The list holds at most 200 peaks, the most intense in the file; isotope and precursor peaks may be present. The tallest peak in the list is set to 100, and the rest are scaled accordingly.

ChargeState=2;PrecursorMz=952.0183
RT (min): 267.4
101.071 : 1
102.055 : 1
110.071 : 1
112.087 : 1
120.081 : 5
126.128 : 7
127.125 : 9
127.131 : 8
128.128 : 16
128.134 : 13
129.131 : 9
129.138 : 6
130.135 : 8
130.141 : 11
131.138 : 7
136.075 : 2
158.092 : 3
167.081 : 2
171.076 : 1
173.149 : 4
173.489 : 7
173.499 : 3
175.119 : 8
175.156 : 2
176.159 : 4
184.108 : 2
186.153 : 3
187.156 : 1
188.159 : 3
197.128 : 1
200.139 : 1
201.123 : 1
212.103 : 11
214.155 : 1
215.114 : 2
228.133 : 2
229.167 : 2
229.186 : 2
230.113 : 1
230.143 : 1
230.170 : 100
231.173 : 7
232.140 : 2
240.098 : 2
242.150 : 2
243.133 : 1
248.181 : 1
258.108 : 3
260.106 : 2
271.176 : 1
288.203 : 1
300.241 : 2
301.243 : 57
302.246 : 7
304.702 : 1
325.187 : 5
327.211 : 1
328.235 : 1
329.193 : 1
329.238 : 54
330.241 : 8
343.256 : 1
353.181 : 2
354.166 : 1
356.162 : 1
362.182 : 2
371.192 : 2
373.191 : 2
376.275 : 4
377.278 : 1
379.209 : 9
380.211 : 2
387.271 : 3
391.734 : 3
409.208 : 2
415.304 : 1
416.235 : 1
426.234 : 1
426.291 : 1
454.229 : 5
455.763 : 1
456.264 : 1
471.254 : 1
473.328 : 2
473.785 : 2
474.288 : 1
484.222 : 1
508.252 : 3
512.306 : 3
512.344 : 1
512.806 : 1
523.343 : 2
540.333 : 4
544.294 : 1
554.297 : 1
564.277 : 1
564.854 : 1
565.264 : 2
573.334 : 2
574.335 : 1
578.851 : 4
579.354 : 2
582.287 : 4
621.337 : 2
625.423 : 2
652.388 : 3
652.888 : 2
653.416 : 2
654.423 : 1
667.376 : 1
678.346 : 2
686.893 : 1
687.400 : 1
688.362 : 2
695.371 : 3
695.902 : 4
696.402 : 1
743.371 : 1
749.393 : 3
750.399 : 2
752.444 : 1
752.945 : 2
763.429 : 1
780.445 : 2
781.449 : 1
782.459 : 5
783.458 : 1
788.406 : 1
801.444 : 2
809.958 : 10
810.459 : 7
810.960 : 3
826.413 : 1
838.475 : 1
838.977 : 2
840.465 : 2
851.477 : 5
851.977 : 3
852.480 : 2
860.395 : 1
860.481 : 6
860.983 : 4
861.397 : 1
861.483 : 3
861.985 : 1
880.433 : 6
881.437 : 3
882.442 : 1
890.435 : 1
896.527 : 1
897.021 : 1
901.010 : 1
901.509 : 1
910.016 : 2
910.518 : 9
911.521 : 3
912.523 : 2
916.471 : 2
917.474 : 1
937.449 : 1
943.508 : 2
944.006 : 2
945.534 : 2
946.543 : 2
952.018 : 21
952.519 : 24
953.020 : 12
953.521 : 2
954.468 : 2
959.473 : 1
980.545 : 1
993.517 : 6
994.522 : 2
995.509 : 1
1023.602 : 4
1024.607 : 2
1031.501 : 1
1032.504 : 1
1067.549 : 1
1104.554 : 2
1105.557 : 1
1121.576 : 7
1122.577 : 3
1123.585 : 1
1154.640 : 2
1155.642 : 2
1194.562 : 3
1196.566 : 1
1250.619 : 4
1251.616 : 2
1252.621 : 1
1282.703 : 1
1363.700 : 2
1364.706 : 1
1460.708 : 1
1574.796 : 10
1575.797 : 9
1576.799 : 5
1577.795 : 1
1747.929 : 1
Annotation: 175.119 y1, 232.140 y2, 379.209 y3, 508.252 y4, 621.337 y5, 749.393 y6, 880.433 y7, 993.517 y8, 1121.576 y9, 1250.619 y10, 1363.700 y11, 1574.796 y13, 329.238 b1, 426.291 b2, 540.333 b3, 653.416 b4, 782.459 b5, 910.518 b6, 1023.602 b7, 1154.640 b8, 1282.703 b9, 158.092 y1-NH3, 215.114 y2-NH3, 362.182 y3-NH3, 1104.554 y9-NH3, 1460.708 y12-NH3, 301.243 a1, 512.344 a3, 625.423 a4, 943.508 parent-NH3++, 952.018 parent++, 184.108 internal PN-CO, 200.139 internal NL-CO, 212.103 internal PN, 214.155 internal QL-CO, 228.133 internal NL, 230.113 internal EQ-CO, 240.098 internal EQ-H2O, 242.150 internal QL, 243.133 internal LE, 258.108 internal EQ, 260.106 internal MQ, 325.187 internal PNL, 353.181 internal LEQ-H2O, 371.192 internal LEQ, 373.191 internal QLM, 454.229 internal PNLE, 582.287 internal PNLEQ, 695.371 internal PNLEQL, 101.071 Q immonium, 102.055 E immonium, 112.087 R-NH3 immonium, 120.081 F immonium, 230.170 whole tag, 126.128 reporter ion, 127.125 reporter ion, 127.131 reporter ion, 128.128 reporter ion, 128.134 reporter ion, 129.131 reporter ion, 129.138 reporter ion, 130.135 reporter ion, 130.141 reporter ion, 131.138 reporter ion, 231.173 whole tag isotope, 302.246 a1 isotope, 330.241 b1 isotope, 380.211 y3 isotope, 654.423 b4 isotope, 750.399 y6 isotope, 783.458 b5 isotope, 881.437 y7 isotope, 882.442 y7 2nd isotope, 911.521 b6 isotope, 912.523 b6 2nd isotope, 944.006 parent-NH3++ isotope, 952.519 parent++ isotope, 953.020 parent++ 2nd isotope, 953.521 parent++ 3rd isotope, 994.522 y8 isotope, 1024.607 b7 isotope, 1105.557 y9-NH3 isotope, 1122.577 y9 isotope, 1123.585 y9 2nd isotope, 1155.642 b8 isotope, 1251.616 y10 isotope, 1252.621 y10 2nd isotope, 1364.706 y11 isotope, 1575.797 y13 isotope, 1576.799 y13 2nd isotope, 1577.795 y13 3rd isotope
Putative peptide: (tmt)-VPNLEQLMQLEFGR (high, 99%)
PTMs: a TMT 6/10/11-plex tag on the N-terminus; Formula: C82[13C]4H140N21[15N]O24S; Error: -0.8 ppm

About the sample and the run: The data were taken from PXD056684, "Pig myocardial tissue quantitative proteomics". Species: Sus scrofa domesticus. Recorded for this sample: strain: Large White; material: myocardial tissue. Peptides were generated by digestion with trypsin. Which instrument and fragmentation? Orbitrap Fusion and HCD.